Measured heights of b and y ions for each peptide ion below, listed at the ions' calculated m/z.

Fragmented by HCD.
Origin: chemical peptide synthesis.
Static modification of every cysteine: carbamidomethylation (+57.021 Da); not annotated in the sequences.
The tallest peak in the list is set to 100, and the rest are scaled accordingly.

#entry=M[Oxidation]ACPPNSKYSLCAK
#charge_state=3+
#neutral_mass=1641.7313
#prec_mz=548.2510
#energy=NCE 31
Product m/z	INTENSITY	label
147.113	13.0	y1
218.150	5.0	y2
219.080	12.0	b2
378.181	7.0	y3
379.110	16.0	b3
435.231	1.0	y7^2
478.747	2.0	y8^2
491.265	6.0	y4
535.769	1.0	y9^2
578.297	10.0	y5
584.295	19.0	y10^2
632.821	100.0	y11^2
712.837	21.0	y12^2
741.360	18.0	y6
748.355	5.0	y13^2
869.455	3.0	y7
956.487	2.0	y8
1070.530	2.0	y9
1167.583	6.0	y10
1264.635	1.0	y11

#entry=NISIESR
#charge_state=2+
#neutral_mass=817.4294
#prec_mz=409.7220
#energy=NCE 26
Product m/z	INTENSITY	label
175.119	2.0	y1
228.134	11.0	b2
262.151	10.0	y2
315.166	1.0	b3
391.194	7.0	y3
504.278	10.0	y4
591.310	100.0	y5
704.394	2.0	y6

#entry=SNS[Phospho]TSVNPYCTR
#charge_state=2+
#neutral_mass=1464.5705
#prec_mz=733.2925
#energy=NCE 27
Product m/z	INTENSITY	label
175.119	5.0	y1
202.082	10.0	b2
276.167	6.0	y2
369.081	3.0	b3
405.682	2.0	y6^2
436.197	10.0	y3
599.261	4.0	y4
696.313	100.0	y5
770.272	4.0	b7
810.356	84.0	y6
909.425	23.0	y7
996.457	32.0	y8
1097.504	11.0	y9
1264.503	4.0	y10

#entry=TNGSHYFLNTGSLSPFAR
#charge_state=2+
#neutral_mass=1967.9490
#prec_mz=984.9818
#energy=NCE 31
Product m/z	INTENSITY	label
175.119	17.0	y1
216.098	5.3	b2
246.156	4.3	y2
360.151	2.1	b4
490.277	29.8	y4
497.210	35.1	b5
577.309	19.2	y5
660.274	39.4	b6
690.393	7.4	y6
777.425	8.5	y7
805.410	18.1	y14^2
807.342	25.5	b7
834.447	30.9	y8
848.926	5.3	y15^2
877.436	5.3	y16^2
920.426	16.0	b8
934.458	6.4	y17^2
935.495	29.8	y9
1034.469	5.3	b9
1049.537	69.1	y10
1135.517	2.1	b10
1162.621	60.6	y11
1279.570	2.1	b12
1309.690	100.0	y12
1472.753	63.8	y13
1479.686	5.3	b14
1609.812	8.5	y14

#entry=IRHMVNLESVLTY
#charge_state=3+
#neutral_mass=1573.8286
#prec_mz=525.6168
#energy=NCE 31
Product m/z	INTENSITY	label
182.081	100.0	y1
269.650	3.2	b4^2
270.192	3.2	b2
283.129	64.5	y2
319.184	4.8	b5^2
376.205	21.0	b6^2
396.213	1.6	y3
407.251	9.7	b3
432.747	24.2	b7^2
497.269	48.4	b8^2
538.292	12.9	b4
540.785	87.1	b9^2
582.313	9.7	y5
590.319	14.5	b10^2
637.360	12.9	b5
646.861	12.9	b11^2
697.385	9.7	b12^2
751.403	9.7	b6
864.487	4.8	b7
993.530	6.5	b8
1080.562	11.3	b9
1179.630	16.1	b10

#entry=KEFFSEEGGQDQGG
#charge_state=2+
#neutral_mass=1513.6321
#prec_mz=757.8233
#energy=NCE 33
Product m/z	INTENSITY	label
133.061	66.1	y2
258.145	51.8	b2
261.119	55.4	y3
376.146	23.2	y4
405.213	96.4	b3
449.203	5.4	b7^2
477.714	7.1	b8^2
504.205	12.5	y5
552.282	100.0	b4
618.248	16.1	y7
627.767	23.2	b11^2
639.314	37.5	b5
720.307	16.1	b13^2
747.290	7.1	y8
768.356	55.4	b6
897.399	76.8	b7
954.420	37.5	b8
963.365	5.4	y10
1011.442	32.2	b9
1139.500	41.1	b10
1254.527	42.8	b11